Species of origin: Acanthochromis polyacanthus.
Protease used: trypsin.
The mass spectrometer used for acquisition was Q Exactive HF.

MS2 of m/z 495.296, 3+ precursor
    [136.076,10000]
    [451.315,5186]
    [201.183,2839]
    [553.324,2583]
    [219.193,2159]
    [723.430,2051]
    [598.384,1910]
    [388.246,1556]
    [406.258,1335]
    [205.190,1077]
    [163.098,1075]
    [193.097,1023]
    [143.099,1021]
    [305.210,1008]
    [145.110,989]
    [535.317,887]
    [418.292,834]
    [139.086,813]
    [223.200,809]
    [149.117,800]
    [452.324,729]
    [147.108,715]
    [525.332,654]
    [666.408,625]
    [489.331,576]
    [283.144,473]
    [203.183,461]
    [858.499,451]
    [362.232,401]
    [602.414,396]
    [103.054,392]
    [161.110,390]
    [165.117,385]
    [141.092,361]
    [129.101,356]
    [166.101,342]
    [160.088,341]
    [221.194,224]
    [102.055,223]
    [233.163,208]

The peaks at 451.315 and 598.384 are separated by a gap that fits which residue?
The observed gap, 147.069, agrees with the residue mass of phenylalanine (F), 147.068.

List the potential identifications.
(+304.21)-TFLGYFK(+304.21)
Match confidence: high
Also possible: -

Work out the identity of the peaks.
* 136.076 = imm. Y
* 305.210 = cleaved tag
* 406.258 = b1
* 451.315 = y1
* 525.332 = a2
* 535.317 = b2-H2O
* 553.324 = b2
* 598.384 = y2
* 666.408 = b3
* 723.430 = b4

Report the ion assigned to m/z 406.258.
Peak m/z 406.258 -> b1: the first residue (T), charge 1+.

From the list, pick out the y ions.
y1 and y2.